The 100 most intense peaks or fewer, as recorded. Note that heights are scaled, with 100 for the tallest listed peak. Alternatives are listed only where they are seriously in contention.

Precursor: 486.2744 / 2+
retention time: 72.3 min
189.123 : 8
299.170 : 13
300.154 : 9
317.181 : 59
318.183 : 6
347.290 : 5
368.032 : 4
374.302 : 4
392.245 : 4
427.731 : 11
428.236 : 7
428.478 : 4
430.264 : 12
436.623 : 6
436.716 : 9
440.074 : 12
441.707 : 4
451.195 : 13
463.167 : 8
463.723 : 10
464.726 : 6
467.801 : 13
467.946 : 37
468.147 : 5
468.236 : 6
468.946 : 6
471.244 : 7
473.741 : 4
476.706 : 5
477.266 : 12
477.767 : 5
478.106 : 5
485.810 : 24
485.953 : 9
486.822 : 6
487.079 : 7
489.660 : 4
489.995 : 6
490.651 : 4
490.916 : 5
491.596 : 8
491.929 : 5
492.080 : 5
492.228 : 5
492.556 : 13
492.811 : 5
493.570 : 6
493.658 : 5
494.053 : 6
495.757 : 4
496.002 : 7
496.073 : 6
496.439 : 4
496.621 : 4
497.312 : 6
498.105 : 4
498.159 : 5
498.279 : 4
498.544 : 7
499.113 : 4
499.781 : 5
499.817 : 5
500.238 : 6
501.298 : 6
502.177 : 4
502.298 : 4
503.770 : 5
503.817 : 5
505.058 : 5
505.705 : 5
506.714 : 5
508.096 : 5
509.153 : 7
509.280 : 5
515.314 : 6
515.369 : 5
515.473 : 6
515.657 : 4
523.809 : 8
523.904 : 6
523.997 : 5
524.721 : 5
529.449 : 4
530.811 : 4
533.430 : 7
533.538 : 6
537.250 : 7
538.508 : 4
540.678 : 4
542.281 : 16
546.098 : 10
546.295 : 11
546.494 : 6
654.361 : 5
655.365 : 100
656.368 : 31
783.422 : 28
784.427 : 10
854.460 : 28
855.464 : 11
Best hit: LLDEAIQAV
Est. probability: 99%
Alternatives: none
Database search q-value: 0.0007; Protein: Vacuolar protein sorting-associated protein 35 (VPS35, Q96QK1); Order not fixed by the main ion series: L1-E4
Assignments: 655.365 = b6; 317.181 = y3; 656.368 = b6 13C; 854.460 = b8; 783.422 = b7; 542.281 = b5; 299.170 = y3-H2O; 477.266 = parent-H2O 2+; 430.264 = y4; 855.464 = b8 13C; 784.427 = b7 13C; 300.154 = y3-NH3; 189.123 = y2; 471.244 = b4; 501.298 = y5; 318.183 = y3 13C; 477.767 = parent-H2O 2+ 13C; 502.298 = y5 13C

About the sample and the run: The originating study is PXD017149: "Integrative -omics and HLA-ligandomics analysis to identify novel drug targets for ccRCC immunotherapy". The origin of the sample is Homo sapiens. Experimental condition: material: tumor tissue; clinical group: clear cell renal cell carcinoma; extract: HLA class I peptides (W6/32 immunoprecipitation). Keep in mind that nobody digested this sample with a protease before measuring it. The instrument was LTQ Orbitrap, and the fragmentation method was CID.